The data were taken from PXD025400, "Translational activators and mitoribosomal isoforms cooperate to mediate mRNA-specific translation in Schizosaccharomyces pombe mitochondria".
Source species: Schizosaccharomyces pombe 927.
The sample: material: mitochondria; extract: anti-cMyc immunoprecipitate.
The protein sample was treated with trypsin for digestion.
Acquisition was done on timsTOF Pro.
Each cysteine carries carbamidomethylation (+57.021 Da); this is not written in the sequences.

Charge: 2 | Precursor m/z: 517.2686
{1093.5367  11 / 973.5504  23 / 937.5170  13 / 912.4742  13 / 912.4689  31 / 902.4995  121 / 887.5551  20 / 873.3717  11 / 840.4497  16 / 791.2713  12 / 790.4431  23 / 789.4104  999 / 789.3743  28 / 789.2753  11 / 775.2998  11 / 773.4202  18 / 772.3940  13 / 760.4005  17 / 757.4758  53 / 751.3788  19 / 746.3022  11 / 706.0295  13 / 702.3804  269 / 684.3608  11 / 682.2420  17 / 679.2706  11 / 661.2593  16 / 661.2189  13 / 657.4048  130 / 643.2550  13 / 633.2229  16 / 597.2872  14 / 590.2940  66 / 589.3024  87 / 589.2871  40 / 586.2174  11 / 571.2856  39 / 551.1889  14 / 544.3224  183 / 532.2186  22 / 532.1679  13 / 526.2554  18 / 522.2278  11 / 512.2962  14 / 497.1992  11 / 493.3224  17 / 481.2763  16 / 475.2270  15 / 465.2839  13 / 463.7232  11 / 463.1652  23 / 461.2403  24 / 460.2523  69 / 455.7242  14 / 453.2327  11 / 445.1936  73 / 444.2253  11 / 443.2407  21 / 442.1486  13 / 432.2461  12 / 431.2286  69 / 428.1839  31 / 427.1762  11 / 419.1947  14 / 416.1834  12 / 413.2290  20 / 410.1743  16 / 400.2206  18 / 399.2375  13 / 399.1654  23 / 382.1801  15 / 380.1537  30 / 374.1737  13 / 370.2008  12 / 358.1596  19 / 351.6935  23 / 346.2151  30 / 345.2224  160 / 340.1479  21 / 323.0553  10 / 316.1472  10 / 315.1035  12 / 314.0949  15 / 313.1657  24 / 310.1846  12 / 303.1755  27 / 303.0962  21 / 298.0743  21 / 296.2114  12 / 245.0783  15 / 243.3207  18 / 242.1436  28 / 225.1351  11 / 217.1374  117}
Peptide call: MISLEDLGR
Assignment confidence: 0.99
Alternatives: none found
Mods: none | Elemental formula: C43H76N12O15S | Explained intensity: 52% | Cleavages seen: 5 of 8
Matched peaks: 789.41 is y7; 702.38 is y6; 345.22 is y3; 902.50 is y8; 217.14 is a2; 445.19 is int SLED; 460.25 is y4; 571.29 is y5-H2O; 351.69 is y6++; 443.24 is y8-NH3++; 358.16 is int LED; 245.08 is int ED; 772.39 is y7-NH3; 684.36 is y6-H2O